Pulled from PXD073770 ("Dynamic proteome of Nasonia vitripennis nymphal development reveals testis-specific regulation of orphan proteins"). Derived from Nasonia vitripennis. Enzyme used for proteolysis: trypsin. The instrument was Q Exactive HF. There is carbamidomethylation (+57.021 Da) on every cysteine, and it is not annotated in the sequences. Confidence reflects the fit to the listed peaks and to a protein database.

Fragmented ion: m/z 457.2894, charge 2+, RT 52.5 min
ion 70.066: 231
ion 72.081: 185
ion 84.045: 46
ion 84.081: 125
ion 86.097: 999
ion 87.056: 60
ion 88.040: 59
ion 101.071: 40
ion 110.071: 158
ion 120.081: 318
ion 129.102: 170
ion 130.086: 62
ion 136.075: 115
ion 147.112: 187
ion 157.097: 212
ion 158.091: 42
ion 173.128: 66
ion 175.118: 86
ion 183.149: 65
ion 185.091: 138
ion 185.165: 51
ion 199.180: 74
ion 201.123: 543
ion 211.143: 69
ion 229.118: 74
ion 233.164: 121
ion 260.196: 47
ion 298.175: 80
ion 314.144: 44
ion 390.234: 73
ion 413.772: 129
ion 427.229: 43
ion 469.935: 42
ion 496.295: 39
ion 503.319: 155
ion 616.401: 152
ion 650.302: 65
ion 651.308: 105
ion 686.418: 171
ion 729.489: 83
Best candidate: SPLLLGSVK
Posterior probability: 99%
PTMs: none | Formula: C42H76N10O12 | Calculated monoisotopic mass: 912.5644 Da | Explained intensity: 56% | Backbone bonds with an ion: 6 of 8 | From protein: Fatty acid synthase (100121447, A0A7M7GC03) | Residues: 344-352 | Organism: Nasonia vitripennis | Residues whose order the peaks leave open: G6-V8
Peak assignments:
y1 +K 147.11
y4 +GSV 390.23
y5 +L 503.32
y6 +L 616.40
y7 +L 729.49
y8 2+ +P 413.77
b2 +SP 185.09
b3 +L 298.18
y1-H2O 129.10
y1-NH3 130.09
a2 157.10
internal-PL-CO 183.15
internal-PL 211.14
imm. P 70.07
imm. V 72.08
imm. K-NH3 84.08
imm. L/I 86.10